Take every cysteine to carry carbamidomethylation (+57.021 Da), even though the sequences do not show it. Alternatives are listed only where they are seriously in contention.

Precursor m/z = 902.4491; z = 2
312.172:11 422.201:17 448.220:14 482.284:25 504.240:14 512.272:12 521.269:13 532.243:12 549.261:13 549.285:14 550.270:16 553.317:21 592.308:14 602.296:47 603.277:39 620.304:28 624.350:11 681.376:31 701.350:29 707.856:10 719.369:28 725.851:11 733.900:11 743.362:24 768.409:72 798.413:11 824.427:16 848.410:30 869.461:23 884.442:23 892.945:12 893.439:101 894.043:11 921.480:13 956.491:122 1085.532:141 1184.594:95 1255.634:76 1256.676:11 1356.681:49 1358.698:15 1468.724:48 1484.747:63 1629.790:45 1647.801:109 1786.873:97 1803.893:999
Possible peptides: {"GVYQTAVESTSGAAGLHR": "secure"}
Chemical formula: C76H122N24O27 | Monoisotopic mass: 1802.8911 Da | Bonds covered: 15 of 17 | Protein: Avidin (avd, A0A6P6QE82) | Neutral mass: 1802.884 Da | Stretches of unproven order: G1-V2, G15-L16
Annotated peaks: y2 (312.172); y4 (482.284); y5 (553.317); y6 (624.350); y7 (681.376); y8 (768.409); y9 (869.461); y10 (956.491); y11 (1085.532); y12 (1184.594); y13 (1255.634); y14 (1356.681); y15 (1484.747); y16 (1647.801); b4 (448.220); b5 (549.261); b6 (620.304); b7 (719.369); b8 (848.410); b17 (1629.790); b5-NH3 (532.243); b6-H2O (602.296); b6-NH3 (603.277); b7-H2O (701.350); a5 (521.269); a6 (592.308); parent-H2O++ (893.439); parent (1803.893)

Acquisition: Protein cleavage by trypsin. The mass spectrometer used for acquisition was timsTOF Pro.